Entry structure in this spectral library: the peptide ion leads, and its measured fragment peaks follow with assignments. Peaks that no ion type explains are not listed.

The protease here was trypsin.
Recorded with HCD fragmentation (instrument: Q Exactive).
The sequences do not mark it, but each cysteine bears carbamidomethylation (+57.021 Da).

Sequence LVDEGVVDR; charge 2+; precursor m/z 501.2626
72.081: 203 "Imm-V", 84.045: 29 "Imm-E-18", 86.097: 999 "Imm-L/I", 102.055: 29 "Imm-E"
175.119: 139 "y1", 185.164: 260 "a2", 213.159: 70 "b2", 389.213: 20 "y3"
545.302: 49 "y5", 674.345: 61 "y6", 789.371: 128 "y7"
Posterior probability: 0.90

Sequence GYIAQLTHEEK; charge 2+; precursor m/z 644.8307
101.071: 93 "Imm-Q", 110.072: 105 "Imm-H", 129.102: 107 "y1-18", 130.086: 96 "y1-17"
136.076: 409 "Imm-Y", 147.113: 151 "y1", 157.133: 88 "IA-28 internal", 185.128: 94 "IA internal"
193.097: 999 "a2", 200.103: 141 "AQ internal", 221.092: 760 "b2", 239.114: 72 "TH internal"
242.150: 27 "QL internal", 258.145: 96 "y2-18", 267.109: 116 "HE internal", 276.155: 89 "y2"
313.187: 100 "IAQ internal", 334.176: 462 "b3", 368.156: 77 "THE internal", 387.187: 88 "y3-18"
396.151: 39 "HEE internal", 405.195: 40 "y3", 405.214: 76 "b4", 478.246: 134 "y8^2"
481.240: 48 "LTHE internal", 497.199: 45 "THEE internal", 524.245: 31 "y4-18", 534.788: 102 "y9^2"
542.257: 248 "y4", 625.295: 30 "y5-18", 756.388: 323 "y6", 937.473: 47 "y8-18"
955.484: 717 "y8", 1068.568: 142 "y9"
Posterior probability: 0.99

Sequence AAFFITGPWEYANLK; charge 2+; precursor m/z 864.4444
120.081: 999 "Imm-F", 129.102: 88 "y1-18", 130.086: 49 "y1-17", 136.075: 122 "Imm-Y"
143.081: 49 "b2", 147.113: 83 "y1", 159.091: 48 "Imm-W", 215.139: 66 "IT internal"
219.112: 46 "AF internal", 233.164: 292 "FI-28 internal", 256.144: 40 "PW-28 internal", 260.196: 54 "y2"
261.159: 202 "FI internal", 267.149: 178 "FF-28 internal", 284.139: 49 "PW internal", 290.149: 600 "b3"
293.112: 37 "EY internal", 295.143: 150 "FF internal", 341.160: 31 "GPW internal", 357.212: 37 "y3-17"
366.180: 81 "AFF internal", 374.239: 105 "y3", 409.222: 150 "a4", 413.181: 74 "PWE internal"
437.217: 152 "b4", 445.276: 131 "y4", 470.202: 32 "GPWE internal", 510.760: 32 "y8^2"
608.340: 160 "y5", 737.382: 77 "y6", 923.460: 32 "y7", 1020.514: 179 "y8"
1077.535: 286 "y9", 1178.583: 386 "y10", 1291.666: 119 "y11", 1438.731: 32 "y12"
Posterior probability: 0.99

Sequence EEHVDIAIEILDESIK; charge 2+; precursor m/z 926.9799
129.102: 150 "y1-18", 130.086: 91 "y1-17", 147.113: 186 "y1", 201.123: 58 "SI internal"
209.139: 151 "HV-28 internal", 229.118: 86 "DI internal", 237.134: 184 "HV internal", 243.134: 57 "IE internal"
245.077: 48 "DE internal", 260.197: 100 "y2", 267.108: 68 "EH internal", 300.155: 58 "DIA internal"
314.170: 60 "AIE internal", 347.228: 182 "y3", 352.161: 148 "HVD internal", 378.140: 488 "b3-18"
396.151: 999 "b3", 413.238: 48 "DIAI internal", 427.254: 61 "IAIE internal", 458.261: 57 "y4-18"
465.245: 47 "y8-17^2", 467.224: 96 "a4", 476.271: 245 "y4", 477.209: 118 "b4-18"
495.219: 247 "b4", 591.298: 189 "y5", 592.236: 334 "b5-18", 610.246: 326 "b5"
695.336: 62 "a6", 704.382: 169 "y6", 705.319: 95 "b6-18", 723.330: 239 "b6"
776.356: 99 "b7-18", 794.366: 204 "b7", 797.937: 207 "y14^2", 817.465: 141 "y7"
907.451: 127 "b8", 917.973: 90 "prec-18^2", 918.476: 155 "prec-18^2 isotope", 946.508: 195 "y8"
1018.483: 53 "b9-18", 1036.493: 162 "b9", 1059.593: 243 "y9", 1130.629: 431 "y10"
1149.578: 99 "b10", 1243.714: 178 "y11", 1358.741: 517 "y12", 1457.809: 228 "y13"
Posterior probability: 0.99